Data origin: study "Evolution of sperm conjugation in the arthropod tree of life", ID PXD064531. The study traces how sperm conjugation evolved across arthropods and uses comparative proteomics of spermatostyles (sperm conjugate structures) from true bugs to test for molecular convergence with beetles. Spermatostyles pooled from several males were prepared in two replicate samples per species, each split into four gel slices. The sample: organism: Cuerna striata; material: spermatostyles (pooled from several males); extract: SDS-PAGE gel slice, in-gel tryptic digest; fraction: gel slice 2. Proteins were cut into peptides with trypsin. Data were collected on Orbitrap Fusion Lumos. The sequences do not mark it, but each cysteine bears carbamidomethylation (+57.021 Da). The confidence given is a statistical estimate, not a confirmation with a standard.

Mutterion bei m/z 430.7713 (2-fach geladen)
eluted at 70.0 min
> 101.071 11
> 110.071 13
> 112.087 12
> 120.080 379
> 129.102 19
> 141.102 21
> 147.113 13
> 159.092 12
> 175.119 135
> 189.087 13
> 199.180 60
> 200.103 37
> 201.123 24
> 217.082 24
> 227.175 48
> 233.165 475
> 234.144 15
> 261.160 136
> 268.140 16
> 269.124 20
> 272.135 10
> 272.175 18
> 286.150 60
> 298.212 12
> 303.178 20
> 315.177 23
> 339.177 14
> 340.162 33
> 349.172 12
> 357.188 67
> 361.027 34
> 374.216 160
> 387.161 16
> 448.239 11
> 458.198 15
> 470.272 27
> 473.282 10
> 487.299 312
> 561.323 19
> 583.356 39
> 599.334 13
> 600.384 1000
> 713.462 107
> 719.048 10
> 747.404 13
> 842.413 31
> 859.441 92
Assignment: FILLAQR
Est. probability: 99%
Precursor mass error: +0.1 ppm
Share of listed intensity explained: 85%
Cleavages seen: 6 of 6
Protein: MPN domain-containing protein (g.22232, A0A1B6G315)
Neutral mass: 859.528 Da
Stretches of unproven order: none
Assignments: 101.071 imm. Q | 112.087 imm. R-NH3 | 120.080 imm. F | 175.119 y1 | 199.180 internal IL-CO | 200.103 internal AQ | 227.175 internal IL | 233.165 a2 | 261.160 b2 | 286.150 y2-NH3 | 298.212 internal LLA | 303.178 y2 | 357.188 y3-NH3 | 374.216 y3 | 470.272 y4-NH3 | 487.299 y4 | 583.356 y5-NH3 | 600.384 y5 | 713.462 y6